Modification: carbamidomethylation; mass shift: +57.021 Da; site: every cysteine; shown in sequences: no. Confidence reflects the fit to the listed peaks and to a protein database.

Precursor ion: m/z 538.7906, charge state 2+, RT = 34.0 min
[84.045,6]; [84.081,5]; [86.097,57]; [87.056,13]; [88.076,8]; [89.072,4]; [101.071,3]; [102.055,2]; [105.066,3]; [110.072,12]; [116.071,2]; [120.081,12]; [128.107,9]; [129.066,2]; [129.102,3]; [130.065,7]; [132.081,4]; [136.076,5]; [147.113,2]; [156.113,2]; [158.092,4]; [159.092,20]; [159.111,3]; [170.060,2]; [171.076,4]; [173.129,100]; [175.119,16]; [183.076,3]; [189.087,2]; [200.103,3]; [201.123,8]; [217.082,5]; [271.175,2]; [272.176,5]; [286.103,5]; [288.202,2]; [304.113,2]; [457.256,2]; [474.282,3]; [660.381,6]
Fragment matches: 175.119 y1 +R, 288.202 y2 +I, 474.282 y3 +W, 660.381 y5 +SV, 201.123 b2 +SI, 158.092 y1-NH3, 271.175 y2-NH3, 457.256 y3-NH3, 173.129 a2, 189.087 int TN[+0.9840]-CO, 217.082 int TN[+0.9840], 286.103 int TN[+0.9840]S-H2O, 304.113 int TN[+0.9840]S, 86.097 L/I immonium, 159.092 W immonium
Match: SITN[+0.9840]SVWIR, high, 99%
Modifications: deamidation on N4; Calculated mass: 1075.5662 Da; Explained intensity: 65%; Bonds covered: 5 of 8; From protein: Cubilin (CUBN, O60494); Position in protein: 789-797; Precursor neutral mass: 1075.567 Da

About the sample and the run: Organism: Homo sapiens. Sample conditions: material: urinary exosomes. Digestion of the proteins employed trypsin. The data were collected using HCD fragmentation.